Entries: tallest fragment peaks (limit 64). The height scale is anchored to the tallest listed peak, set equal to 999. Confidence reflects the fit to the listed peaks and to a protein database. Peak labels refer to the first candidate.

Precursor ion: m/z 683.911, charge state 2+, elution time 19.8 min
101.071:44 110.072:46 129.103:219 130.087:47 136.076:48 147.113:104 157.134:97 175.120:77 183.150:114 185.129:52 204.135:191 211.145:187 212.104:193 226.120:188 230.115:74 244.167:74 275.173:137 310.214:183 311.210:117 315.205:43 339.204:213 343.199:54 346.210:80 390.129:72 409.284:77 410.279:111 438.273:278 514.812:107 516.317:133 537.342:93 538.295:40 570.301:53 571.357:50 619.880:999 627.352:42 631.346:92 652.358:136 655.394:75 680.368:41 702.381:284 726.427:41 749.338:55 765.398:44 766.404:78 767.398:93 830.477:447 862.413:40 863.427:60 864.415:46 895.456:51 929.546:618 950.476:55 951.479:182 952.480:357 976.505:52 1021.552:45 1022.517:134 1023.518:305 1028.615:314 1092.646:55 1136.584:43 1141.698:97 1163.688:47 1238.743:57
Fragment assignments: {"101.071": "a2", "129.103": "y1-H2O", "130.087": "y1-NH3", "147.113": "y1", "157.134": "internal LA-CO", "183.150": "internal PL-CO", "185.129": "internal LA", "204.135": "y2", "211.145": "internal PL", "226.120": "b3", "275.173": "y3", "310.214": "internal PLV", "311.210": "a4", "339.204": "b4", "346.210": "y4", "409.284": "internal PLVV", "410.279": "a5", "438.273": "b5", "514.812": "y11(2+)", "516.317": "y6", "537.342": "b6", "571.357": "y12(2+)", "619.880": "y13(2+)", "631.346": "y7", "655.394": "y14(2+)", "702.381": "y8", "830.477": "y9", "929.546": "y10", "1028.615": "y11", "1092.646": "b12", "1141.698": "y12", "1163.688": "b13", "1238.743": "y13"}
Call: GAPLVVKADGLAAGK, secure, 99%
Mods: none | Intensity explained: 69% | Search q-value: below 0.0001 | Source protein: Phosphoribosylamine--glycine ligase (purD, Q72ET0) | Position in protein: 137-151 | Species: Nitratidesulfovibrio vulgaris | Measured neutral mass: 1365.807 Da | Order taken from the database: G10-L11
Apparently also in the isolation window: ASALAGQSGTLTMR (2+, m/z 682.36): y1 175.120, b3 230.115, b4 343.199, y7 765.398, y9 950.476

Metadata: Species listed for the study: Nitratidesulfovibrio vulgaris str. Hildenborough and Methanococcus maripaludis S2. Sample details: material: whole cells; medium: CCMA medium, anaerobic, 37 °C; time: stationary phase. Proteolytic enzyme: trypsin. For these measurements the instrument was Orbitrap Exploris 480 and fragmentation was done by HCD.